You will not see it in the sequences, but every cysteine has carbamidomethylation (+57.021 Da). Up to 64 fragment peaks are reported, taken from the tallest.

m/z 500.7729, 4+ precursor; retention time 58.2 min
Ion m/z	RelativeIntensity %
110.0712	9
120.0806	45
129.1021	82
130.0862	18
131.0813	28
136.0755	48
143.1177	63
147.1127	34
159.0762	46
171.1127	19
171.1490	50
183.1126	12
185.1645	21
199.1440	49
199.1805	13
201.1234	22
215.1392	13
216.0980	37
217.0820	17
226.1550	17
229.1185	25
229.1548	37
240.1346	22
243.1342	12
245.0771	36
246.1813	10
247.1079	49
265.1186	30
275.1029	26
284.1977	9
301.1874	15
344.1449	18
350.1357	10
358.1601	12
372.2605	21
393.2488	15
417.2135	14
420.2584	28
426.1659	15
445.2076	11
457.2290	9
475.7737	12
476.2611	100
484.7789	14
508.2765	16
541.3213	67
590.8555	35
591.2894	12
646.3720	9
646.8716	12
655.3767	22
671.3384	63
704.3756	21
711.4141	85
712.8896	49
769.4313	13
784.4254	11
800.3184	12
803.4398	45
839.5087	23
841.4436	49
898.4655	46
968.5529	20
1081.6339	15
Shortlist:
1. EYGLIDEVLEKPNQPKK - almost certain
Chemical formula: C90H146N22O29 | Calculated monoisotopic mass: 1999.0626 Da | Intensity explained: 47% | Backbone bonds with an ion: 11 of 16 | Order not shown by the fragments: E1-G3, P12-Q14, P15-K16
Fragment matches:
- 147.11: y(1)
- 372.26: y(3)
- 711.41: y(6)
- 839.51: y(7)
- 420.26: y(7) 2+
- 968.55: y(8)
- 484.78: y(8) 2+
- 1081.63: y(9)
- 541.32: y(9) 2+
- 590.86: y(10) 2+
- 655.38: y(11) 2+
- 712.89: y(12) 2+
- 769.43: y(13) 2+
- 350.14: b(3)
- 129.10: y(1)-H2O
- 130.09: y(1)-NH3
- 475.77: y(8)-H2O 2+
- 476.26: y(8)-NH3 2+
- 646.37: y(11)-H2O 2+
- 704.38: y(12)-NH3 2+
- 275.10: b(2)-H2O
- 445.21: b(4)-H2O
- 265.12: a(2)
- 284.20: internal-GLI
- 344.14: internal-DEV
- 358.16: internal-IDE
- 457.23: internal-IDEV
- 136.08: imm. Y
- 646.87: y(11)-H2O 2+ M+1

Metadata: The sample was digested using trypsin. Measured on Orbitrap Exploris 480 (HCD).